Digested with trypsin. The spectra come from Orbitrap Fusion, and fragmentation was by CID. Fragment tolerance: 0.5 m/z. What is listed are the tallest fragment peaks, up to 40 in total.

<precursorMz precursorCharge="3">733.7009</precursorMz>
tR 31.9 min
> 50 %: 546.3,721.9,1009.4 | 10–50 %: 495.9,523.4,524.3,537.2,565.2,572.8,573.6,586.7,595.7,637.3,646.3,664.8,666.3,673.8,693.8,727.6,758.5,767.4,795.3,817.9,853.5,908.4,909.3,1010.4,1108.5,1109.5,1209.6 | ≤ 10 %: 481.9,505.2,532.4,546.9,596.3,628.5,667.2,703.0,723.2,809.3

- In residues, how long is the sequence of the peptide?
  17 amino acid residues.

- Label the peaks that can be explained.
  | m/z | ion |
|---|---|
| 565.2 | y5 |
| 666.3 | y6 +T |
| 795.3 | y7 +E |
| 908.4 | y8 +L |
| 1009.4 | y9 +T |
| 1108.5 | y10 +V |
| 1209.6 | y11 +T |
| 673.8 | y12++ +H |
| 853.5 | b5 |
| 495.9 | b6++ +H |
| 546.3 | b7++ +T |
| 595.7 | b8++ +V |
| 646.3 | b9++ +T |
| 703.0 | b10++ +L |
| 767.4 | b11++ +E |
| 817.9 | b12++ +T |
| 664.8 | y12-H2O++ |
| 586.7 | b8-H2O++ |
| 637.3 | b9-H2O++ |
| 758.5 | b11-H2O++ |
| 505.2 | b2 or y9++ |
| 727.6 | prec-H2O+++ |
| 667.2 | y6 isotope |
| 909.3 | y8 isotope |
| 1010.4 | y9 isotope |
| 1109.5 | y10 isotope |

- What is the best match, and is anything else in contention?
  [+229.1629]-FQYGQHTVTLETGMMAR, near certain, 99%

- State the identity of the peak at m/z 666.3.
  m/z 666.3, ion y6, the last 6 residues (TGMMAR), charge 1+.